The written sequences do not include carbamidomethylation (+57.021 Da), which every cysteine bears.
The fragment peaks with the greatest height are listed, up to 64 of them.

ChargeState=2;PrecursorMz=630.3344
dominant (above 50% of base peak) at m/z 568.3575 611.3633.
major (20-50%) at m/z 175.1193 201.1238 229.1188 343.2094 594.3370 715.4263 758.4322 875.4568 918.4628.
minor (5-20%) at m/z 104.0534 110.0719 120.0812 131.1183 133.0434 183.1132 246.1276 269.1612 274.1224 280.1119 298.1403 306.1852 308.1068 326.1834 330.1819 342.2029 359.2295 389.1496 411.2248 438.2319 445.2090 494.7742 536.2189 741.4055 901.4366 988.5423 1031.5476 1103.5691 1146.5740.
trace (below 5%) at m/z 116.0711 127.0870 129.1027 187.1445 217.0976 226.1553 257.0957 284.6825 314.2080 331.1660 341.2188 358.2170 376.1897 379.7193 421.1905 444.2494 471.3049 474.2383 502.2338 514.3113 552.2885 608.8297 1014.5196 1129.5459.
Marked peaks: 175.1193 -> y1 +R, 343.2094 -> y3 +PA, 514.3113 -> y4 +K[+43.0058], 611.3633 -> y5 +P, 306.1852 -> y5(2+), 758.4322 -> y6 +F, 379.7193 -> y6(2+), 918.4628 -> y7 +C, 1031.5476 -> y8 +L, 1146.5740 -> y9 +D, 229.1188 -> b2 +ID, 342.2029 -> b3 +L, 502.2338 -> b4 +C, 326.1834 -> y3-17, 594.3370 -> y5-17, 741.4055 -> y6-17, 901.4366 -> y7-17, 1129.5459 -> y9-17, 201.1238 -> a2, 314.2080 -> a3, 474.2383 -> a4, 246.1276 -> internal-LC-28, 269.1612 -> internal-PK[+43.0058], 274.1224 -> internal-LC, 280.1119 -> internal-CF-28, 308.1068 -> internal-CF, 389.1496 -> internal-DLC, 421.1905 -> internal-LCF, 536.2189 -> internal-DLCF, 120.0812 -> imm F, 133.0434 -> imm C(cam)
Rank 1: IDLCFPK[+43.0058]PAR (prob. 0.90)
Mods: carbamylation on K7; Chemical formula: C56H90N16O15S; Theoretical neutral mass: 1258.6492 Da; Intensity explained: 65%; Bonds covered: 8 of 9; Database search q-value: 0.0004; Protein: Uncharacterized protein (NITINOP_1582, A0A0S4KTC6); Organism: Candidatus Nitrospira; Observed mass: 1258.654 Da; Order not fixed by the main ion series: P8-A9

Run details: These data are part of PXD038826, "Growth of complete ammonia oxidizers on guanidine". The material is from Candidatus Nitrospira inopinata. The proteins were cleaved with trypsin. Precursors were fragmented using HCD; instrument: Q Exactive HF.